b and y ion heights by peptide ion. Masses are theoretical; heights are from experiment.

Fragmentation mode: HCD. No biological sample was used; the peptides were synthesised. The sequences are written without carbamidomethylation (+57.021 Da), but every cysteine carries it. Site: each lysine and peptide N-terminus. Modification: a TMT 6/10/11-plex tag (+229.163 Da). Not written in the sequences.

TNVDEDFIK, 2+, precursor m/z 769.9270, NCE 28
331.2179 (25%) b1
376.2757 (69%) y1
445.2608 (22%) b2
489.3598 (18%) y2
544.3292 (24%) b3
636.4282 (100%) y3
659.3562 (67%) b4
751.4551 (18%) y4
788.3987 (18%) b5
880.4977 (45%) y5
903.4257 (90%) b6
995.5247 (20%) y6
1050.4941 (20%) b7
1094.5931 (5%) y7
1163.5781 (20%) b8
1208.6360 (14%) y8

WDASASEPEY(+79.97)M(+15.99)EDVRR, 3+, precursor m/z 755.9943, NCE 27
175.1190 (13%) y1
215.6479 (27%) y3(2+)
273.1613 (11%) y4(2+)
331.2201 (4%) y2
337.6826 (5%) y5(2+)
411.2003 (7%) y6(2+)
416.2495 (3%) b1
430.2885 (6%) y3
531.2765 (13%) b2
532.7151 (11%) y7(2+)
602.3136 (4%) b3
645.7629 (100%) y9(2+)
689.3456 (7%) b4
710.2842 (4%) y10(2+)
753.8002 (8%) y11(2+)
760.3827 (14%) b5
847.4147 (11%) b6
868.3533 (13%) y14(2+)
925.8668 (4%) y15(2+)
976.4573 (49%) b7
1046.4320 (11%) b15(2+)
1202.5527 (5%) b9
1290.5184 (8%) y9
1445.5824 (3%) b10

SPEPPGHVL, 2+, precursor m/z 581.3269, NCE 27
231.1703 (2%) y2
317.2022 (3%) b1
368.2292 (4%) y3
466.2454 (100%) b7(2+)
515.7796 (60%) b8(2+)
522.3035 (2%) y5
543.2976 (20%) b3
619.3562 (13%) y6
640.3503 (3%) b4
794.4246 (10%) b6
845.4516 (1%) y8
931.4835 (2%) b7

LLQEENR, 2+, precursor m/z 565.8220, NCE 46
175.1190 (100%) y1
289.1619 (31%) y2
343.2543 (54%) b1
418.2045 (9%) y3
456.3383 (34%) b2
547.2471 (4%) y4
584.3969 (26%) b3
675.3057 (3%) y5
713.4395 (14%) b4
788.3897 (10%) y6
842.4821 (4%) b5

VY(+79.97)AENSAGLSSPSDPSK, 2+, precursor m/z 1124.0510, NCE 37
329.2386 (14%) b1
376.2757 (19%) y1
463.3078 (6%) y2
560.3605 (100%) y3
572.2683 (8%) b2
643.3054 (6%) b3
675.3875 (4%) y4
762.4195 (2%) y5
772.3480 (7%) b4
859.4723 (15%) y6
886.3909 (9%) b5
946.5043 (7%) y7
973.4230 (3%) b6
1033.5364 (6%) y8
1101.4816 (6%) b8
1203.6418 (4%) y10
1214.5656 (6%) b9
1274.6790 (3%) y11
1687.7413 (6%) b14

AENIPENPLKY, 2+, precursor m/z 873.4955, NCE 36
301.2073 (14%) b1
430.2499 (27%) b2
539.3391 (23%) y2
544.2928 (100%) b3
652.4232 (3%) y3
657.3769 (53%) b4
749.4759 (41%) y4
754.4297 (3%) b5
782.9586 (11%) b10(2+)
863.5188 (12%) y5
883.4723 (9%) b6
992.5614 (3%) y6
997.5152 (16%) b7
1089.6141 (42%) y7
1094.5680 (2%) b8
1202.6982 (3%) y8
1207.6520 (3%) b9
1316.7412 (2%) y9
1445.7838 (2%) y10

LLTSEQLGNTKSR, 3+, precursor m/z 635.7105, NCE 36
175.1190 (46%) y1
262.1510 (11%) y2
310.2081 (6%) y3(2+)
343.2543 (80%) b1
360.7319 (9%) y4(2+)
417.7534 (9%) y5(2+)
446.2641 (17%) y6(2+)
456.3383 (46%) b2
502.8062 (17%) y7(2+)
557.3860 (40%) b3
566.8354 (63%) y8(2+)
631.3568 (11%) y9(2+)
644.4180 (31%) b4
674.8727 (23%) y10(2+)
720.4565 (6%) y4
725.3966 (63%) y11(2+)
773.4606 (71%) b5
781.9386 (100%) y12(2+)
822.4902 (9%) b11(2+)
834.4995 (9%) y5
866.0063 (46%) b12(2+)
891.5209 (43%) y6
901.5192 (57%) b6
1004.6050 (20%) y7
1014.6033 (11%) b7
1071.6248 (6%) b8
1132.6636 (9%) y8
1185.6677 (3%) b9
1261.7062 (6%) y9
1348.7382 (11%) y10
1449.7859 (9%) y11

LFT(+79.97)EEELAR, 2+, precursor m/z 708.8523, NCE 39
175.1190 (100%) y1
246.1561 (15%) y2
343.2543 (90%) b1
359.2401 (46%) y3
488.2827 (37%) y4
490.3227 (32%) b2
617.3253 (31%) y5
746.3679 (29%) y6
800.3793 (2%) b4
929.4219 (4%) b5
1058.4645 (6%) b6

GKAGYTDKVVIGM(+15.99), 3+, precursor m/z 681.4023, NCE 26
166.0532 (42%) y1
223.0747 (42%) y2
336.1588 (23%) y3
358.2470 (6%) b3(2+)
468.2894 (16%) b5(2+)
518.8132 (10%) b6(2+)
576.3267 (100%) b7(2+)
754.9556 (13%) b8(2+)
804.4899 (26%) b9(2+)
854.0240 (45%) b10(2+)
891.5535 (16%) y6
910.5661 (29%) b11(2+)
939.0768 (13%) b12(2+)

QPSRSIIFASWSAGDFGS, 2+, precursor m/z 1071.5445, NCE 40
106.0499 (2%) y1
163.0713 (6%) y2
310.1397 (9%) y3
358.2288 (100%) b1
542.3136 (6%) b3
615.3638 (40%) b9(2+)
658.8798 (52%) b10(2+)
698.4147 (7%) b4
751.9195 (15%) b11(2+)
785.4467 (8%) b5
795.4355 (16%) b12(2+)
859.4648 (7%) b14(2+)
898.5308 (9%) b6
916.9783 (19%) b15(2+)
1011.6149 (9%) b7
1158.6832 (11%) b8
1229.7203 (10%) b9
1316.7524 (13%) b10

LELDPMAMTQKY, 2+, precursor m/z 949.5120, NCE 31
343.2543 (14%) b1
472.2969 (24%) b2
539.3391 (10%) y2
585.3809 (12%) b3
667.3976 (7%) y3
700.4079 (100%) b4
768.4453 (12%) y4
797.4606 (2%) b5
858.9751 (10%) b11(2+)
899.4858 (8%) y5
928.5011 (7%) b6
970.5229 (8%) y6
999.5382 (7%) b7
1101.5634 (2%) y7
1130.5787 (5%) b8
1198.6162 (73%) y8
1231.6263 (3%) b9
1313.6431 (9%) y9
1359.6849 (2%) b10
1426.7272 (6%) y10
1555.7698 (6%) y11

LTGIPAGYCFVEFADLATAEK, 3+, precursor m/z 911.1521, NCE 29
343.2543 (9%) b1
376.2757 (49%) y1
501.3234 (6%) b3
505.3183 (63%) y2
576.3555 (43%) y3
614.4075 (100%) b4
677.4031 (69%) y4
748.4402 (52%) y5
782.4974 (15%) b6
839.5188 (19%) b7
861.5243 (13%) y6
976.5513 (27%) y7
1002.5822 (41%) b8
1047.5884 (13%) y8
1162.6128 (27%) b9
1194.6567 (18%) y9
1309.6812 (21%) b10
1323.6993 (10%) y10
1408.7496 (17%) b11
1537.7922 (18%) b12

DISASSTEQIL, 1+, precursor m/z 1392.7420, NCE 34
345.1971 (69%) b1
458.2812 (47%) b2
545.3132 (51%) b3
616.3503 (60%) b4
703.3824 (55%) b5
790.4144 (34%) b6
891.4621 (29%) b7
1020.5047 (68%) b8
1148.5632 (100%) b9
1261.6473 (36%) b10

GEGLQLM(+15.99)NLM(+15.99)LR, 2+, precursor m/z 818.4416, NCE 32
175.1190 (70%) y1
287.1917 (25%) b1
288.2030 (26%) y2
416.2343 (78%) b2
435.2384 (6%) y3
473.2557 (26%) b3
548.3225 (6%) y4
586.3398 (53%) b4
662.3654 (13%) y5
714.3984 (100%) b5
827.4824 (71%) b6
974.5178 (20%) b7
1050.5435 (8%) y8
1088.5608 (22%) b8
1201.6448 (18%) b9
1220.6489 (23%) y10
1348.6802 (9%) b10
1461.7643 (4%) b11